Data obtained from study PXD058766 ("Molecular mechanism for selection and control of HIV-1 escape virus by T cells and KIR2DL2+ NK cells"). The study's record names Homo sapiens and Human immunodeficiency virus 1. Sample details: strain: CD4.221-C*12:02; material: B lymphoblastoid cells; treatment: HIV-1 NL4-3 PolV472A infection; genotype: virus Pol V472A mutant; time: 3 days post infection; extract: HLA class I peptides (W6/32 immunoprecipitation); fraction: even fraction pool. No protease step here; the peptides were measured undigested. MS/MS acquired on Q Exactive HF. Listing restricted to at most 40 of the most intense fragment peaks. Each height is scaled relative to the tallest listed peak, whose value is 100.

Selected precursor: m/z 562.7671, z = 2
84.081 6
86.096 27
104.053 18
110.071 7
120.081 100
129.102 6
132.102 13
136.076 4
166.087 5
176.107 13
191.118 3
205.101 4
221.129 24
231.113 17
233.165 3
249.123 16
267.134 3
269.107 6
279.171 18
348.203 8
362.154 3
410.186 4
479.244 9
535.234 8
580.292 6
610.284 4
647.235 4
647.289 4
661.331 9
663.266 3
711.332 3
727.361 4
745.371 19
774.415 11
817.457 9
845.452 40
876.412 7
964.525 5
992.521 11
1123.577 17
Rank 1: FTMPLHMTF, 99%
Calculated monoisotopic mass: 1123.5195 Da | Mass error: +0.2 ppm | Explained intensity: 60% | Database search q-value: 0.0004 | Protein match: Helicase-like transcription factor (HLTF, Q14527) | Protein positions: 142-150 | Neutral mass: 1123.520 Da | Order taken from the database: F1-T2, P4-L5
Annotation: 120.081 immonium F | 86.096 immonium L/I | 221.129 a2 | 745.371 y6 | 104.053 immonium M | 231.113 b2-H2O | 249.123 b2 | 479.244 MPLH internal | 535.234 y4 | 348.203 PLH internal | 110.071 immonium H | 876.412 y7 | 580.292 PLHMT internal | 269.107 HM internal | 166.087 y1 | 727.361 b6 | 267.134 y2 | 362.154 b3-H2O